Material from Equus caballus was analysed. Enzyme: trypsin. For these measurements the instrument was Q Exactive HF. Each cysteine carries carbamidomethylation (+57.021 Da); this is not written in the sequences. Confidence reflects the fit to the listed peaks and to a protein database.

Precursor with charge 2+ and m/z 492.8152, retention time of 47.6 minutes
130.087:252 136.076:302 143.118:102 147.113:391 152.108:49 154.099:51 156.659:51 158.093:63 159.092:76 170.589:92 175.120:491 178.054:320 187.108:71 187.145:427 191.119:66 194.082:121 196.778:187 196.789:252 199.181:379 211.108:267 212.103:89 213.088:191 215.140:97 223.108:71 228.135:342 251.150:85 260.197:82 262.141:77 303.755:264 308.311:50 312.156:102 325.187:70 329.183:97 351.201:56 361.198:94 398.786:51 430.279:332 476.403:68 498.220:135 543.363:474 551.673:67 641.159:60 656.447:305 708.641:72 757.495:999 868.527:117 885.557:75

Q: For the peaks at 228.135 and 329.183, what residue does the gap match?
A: The gap comes to 101.048. The residue that fits is threonine (T), residue mass 101.048.

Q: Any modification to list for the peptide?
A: None to report.

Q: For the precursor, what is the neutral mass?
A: 983.616 Da, where the mass equals 2 times (m/z − 1.00728).

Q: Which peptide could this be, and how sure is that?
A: VQTLLAAIR (0.99)

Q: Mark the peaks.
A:
757.495 → y(7)
175.120 → y(1)
543.363 → y(5)
187.145 → int. TL-CO
228.135 → b(2)
430.279 → y(4)
656.447 → y(6)
211.108 → b(2)-NH3
868.527 → y(8)-NH3
312.156 → b(3)-NH3
215.140 → int. TL
329.183 → b(3)
885.557 → y(8)
158.093 → y(1)-NH3

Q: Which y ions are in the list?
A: y1, y4, y5, y6, y7 and y8.

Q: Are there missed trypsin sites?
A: Missed cleavages: none.